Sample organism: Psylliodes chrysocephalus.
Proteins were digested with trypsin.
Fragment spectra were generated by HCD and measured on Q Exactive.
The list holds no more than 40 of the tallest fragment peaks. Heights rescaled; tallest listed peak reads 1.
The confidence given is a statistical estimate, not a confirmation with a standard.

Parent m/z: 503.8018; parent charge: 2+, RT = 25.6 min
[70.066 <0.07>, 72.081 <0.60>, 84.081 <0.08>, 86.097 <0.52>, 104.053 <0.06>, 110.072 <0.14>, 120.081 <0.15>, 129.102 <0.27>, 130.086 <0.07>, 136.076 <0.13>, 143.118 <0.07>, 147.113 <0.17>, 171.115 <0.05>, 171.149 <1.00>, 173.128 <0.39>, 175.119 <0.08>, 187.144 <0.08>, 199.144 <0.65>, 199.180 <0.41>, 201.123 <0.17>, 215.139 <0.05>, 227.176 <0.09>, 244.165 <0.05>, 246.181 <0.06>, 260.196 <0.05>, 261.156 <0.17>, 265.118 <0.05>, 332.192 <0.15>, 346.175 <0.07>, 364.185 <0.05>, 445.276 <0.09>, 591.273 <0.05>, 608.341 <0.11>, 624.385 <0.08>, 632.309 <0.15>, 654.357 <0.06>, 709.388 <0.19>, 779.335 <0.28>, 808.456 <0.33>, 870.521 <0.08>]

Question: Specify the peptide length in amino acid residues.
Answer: Number of residues: 9.

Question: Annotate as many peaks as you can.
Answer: 147.11 [y1] | 261.16 [y2] | 332.19 [y3] | 445.28 [y4] | 608.34 [y5] | 709.39 [y6] | 808.46 [y7] | 199.14 [b2] | 129.10 [y1-H2O] | 130.09 [y1-NH3] | 171.15 [a2] | 173.13 [internal VT-CO] | 201.12 [internal VT] | 265.12 [internal TY] | 346.18 [internal VTY-H2O] | 364.19 [internal VTY] | 72.08 [Imm-V] | 84.08 [Imm-K-NH3] | 86.10 [Imm-L/I] | 136.08 [Imm-Y]

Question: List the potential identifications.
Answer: VVVTYIANK (confident, 99%)